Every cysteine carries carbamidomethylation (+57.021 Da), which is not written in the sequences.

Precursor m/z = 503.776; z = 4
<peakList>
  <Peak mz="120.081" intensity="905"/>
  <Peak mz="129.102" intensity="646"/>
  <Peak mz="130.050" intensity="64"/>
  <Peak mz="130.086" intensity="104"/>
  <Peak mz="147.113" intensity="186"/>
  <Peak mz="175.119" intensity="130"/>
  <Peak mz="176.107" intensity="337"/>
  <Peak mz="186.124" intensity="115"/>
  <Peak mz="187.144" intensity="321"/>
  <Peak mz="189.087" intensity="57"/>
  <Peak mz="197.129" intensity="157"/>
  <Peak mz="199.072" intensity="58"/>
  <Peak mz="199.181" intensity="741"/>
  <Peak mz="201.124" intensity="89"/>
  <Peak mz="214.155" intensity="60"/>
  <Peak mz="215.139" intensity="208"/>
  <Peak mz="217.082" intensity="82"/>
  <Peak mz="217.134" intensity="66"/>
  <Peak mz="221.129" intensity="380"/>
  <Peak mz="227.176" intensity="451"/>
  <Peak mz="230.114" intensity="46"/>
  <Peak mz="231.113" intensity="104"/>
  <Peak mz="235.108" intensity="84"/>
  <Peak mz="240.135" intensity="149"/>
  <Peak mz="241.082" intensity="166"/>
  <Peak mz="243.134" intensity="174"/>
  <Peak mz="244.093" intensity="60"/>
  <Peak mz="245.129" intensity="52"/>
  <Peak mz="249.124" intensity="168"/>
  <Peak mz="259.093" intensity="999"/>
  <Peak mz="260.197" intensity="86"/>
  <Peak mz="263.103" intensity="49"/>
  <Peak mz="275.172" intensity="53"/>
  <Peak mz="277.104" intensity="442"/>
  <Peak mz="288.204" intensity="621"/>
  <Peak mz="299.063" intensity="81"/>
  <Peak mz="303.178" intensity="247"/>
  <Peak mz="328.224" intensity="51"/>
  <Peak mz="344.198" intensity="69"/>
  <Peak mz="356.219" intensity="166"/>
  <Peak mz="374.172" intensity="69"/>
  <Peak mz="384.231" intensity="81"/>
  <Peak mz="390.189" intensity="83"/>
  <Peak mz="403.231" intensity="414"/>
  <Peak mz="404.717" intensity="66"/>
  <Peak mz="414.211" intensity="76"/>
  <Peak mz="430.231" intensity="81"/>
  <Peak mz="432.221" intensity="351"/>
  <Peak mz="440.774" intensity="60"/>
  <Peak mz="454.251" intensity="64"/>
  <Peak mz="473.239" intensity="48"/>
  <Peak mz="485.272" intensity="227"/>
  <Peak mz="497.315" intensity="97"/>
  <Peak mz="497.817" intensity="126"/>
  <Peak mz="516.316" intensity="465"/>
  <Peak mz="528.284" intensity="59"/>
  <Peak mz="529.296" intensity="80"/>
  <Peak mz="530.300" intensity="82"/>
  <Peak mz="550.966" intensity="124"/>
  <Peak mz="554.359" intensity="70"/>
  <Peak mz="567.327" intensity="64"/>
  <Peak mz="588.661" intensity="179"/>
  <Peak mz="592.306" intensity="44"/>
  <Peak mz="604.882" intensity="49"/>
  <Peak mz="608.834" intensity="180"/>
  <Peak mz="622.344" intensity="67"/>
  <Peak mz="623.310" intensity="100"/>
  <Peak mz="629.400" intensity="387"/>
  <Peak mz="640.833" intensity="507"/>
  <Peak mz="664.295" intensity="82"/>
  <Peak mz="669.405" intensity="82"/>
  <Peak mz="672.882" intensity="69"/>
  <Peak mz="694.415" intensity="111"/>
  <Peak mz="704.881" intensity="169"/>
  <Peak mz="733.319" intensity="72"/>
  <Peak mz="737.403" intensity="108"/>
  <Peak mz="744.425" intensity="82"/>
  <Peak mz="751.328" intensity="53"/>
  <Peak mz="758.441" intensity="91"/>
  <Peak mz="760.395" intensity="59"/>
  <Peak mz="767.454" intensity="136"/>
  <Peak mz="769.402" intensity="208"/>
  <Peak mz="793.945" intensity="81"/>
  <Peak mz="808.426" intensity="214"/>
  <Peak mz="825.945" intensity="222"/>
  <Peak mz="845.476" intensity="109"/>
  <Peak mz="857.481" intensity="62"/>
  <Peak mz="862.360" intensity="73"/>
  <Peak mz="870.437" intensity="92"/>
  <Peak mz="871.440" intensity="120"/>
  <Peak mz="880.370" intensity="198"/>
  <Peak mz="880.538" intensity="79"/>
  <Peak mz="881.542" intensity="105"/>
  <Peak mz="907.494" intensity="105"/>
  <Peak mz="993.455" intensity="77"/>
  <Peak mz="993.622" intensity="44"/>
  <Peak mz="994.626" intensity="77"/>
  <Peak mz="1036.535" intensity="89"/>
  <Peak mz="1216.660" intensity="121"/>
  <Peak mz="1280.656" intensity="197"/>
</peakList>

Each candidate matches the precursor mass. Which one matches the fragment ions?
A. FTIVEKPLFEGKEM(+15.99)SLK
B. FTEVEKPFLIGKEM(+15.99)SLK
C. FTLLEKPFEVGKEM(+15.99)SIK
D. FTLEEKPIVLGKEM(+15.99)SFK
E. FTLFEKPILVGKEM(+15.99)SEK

C fits best. How many b and y ions match? 11 for A, 8 for B, 18 for C, 7 for D and 8 for E.

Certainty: 99%
What each peak is: 120.081 [imm F], 129.102 [y(1)-H2O], 130.086 [y(1)-NH3], 147.113 [y(1)], 221.129 [a(2)], 231.113 [b(2)-H2O], 249.124 [b(2)], 260.197 [y(2)], 328.224 [internal TLL], 344.198 [b(3)-H2O], 356.219 [internal LLE], 374.172 [internal PFE], 404.717 [y(7)++], 454.251 [y(8)++], 473.239 [internal PFEV], 550.966 [y(14)+++], 588.661 [y(15)+++], 592.306 [y(10)++], 608.834 [y(11)-CH4SO++], 622.344 [y(16)+++], 623.310 [y(5)], 640.833 [y(11)++], 672.882 [y(12)-CH4SO++], 704.881 [y(12)++], 737.403 [y(13)-CH4SO++], 744.425 [y(7)-CH4SO], 760.395 [y(13)-H2O++], 769.402 [y(13)++], 793.945 [y(14)-CH4SO++], 808.426 [y(7)], 825.945 [y(14)++], 907.494 [y(8)], 1036.535 [y(9)], 1216.660 [y(11)-CH4SO], 1280.656 [y(11)]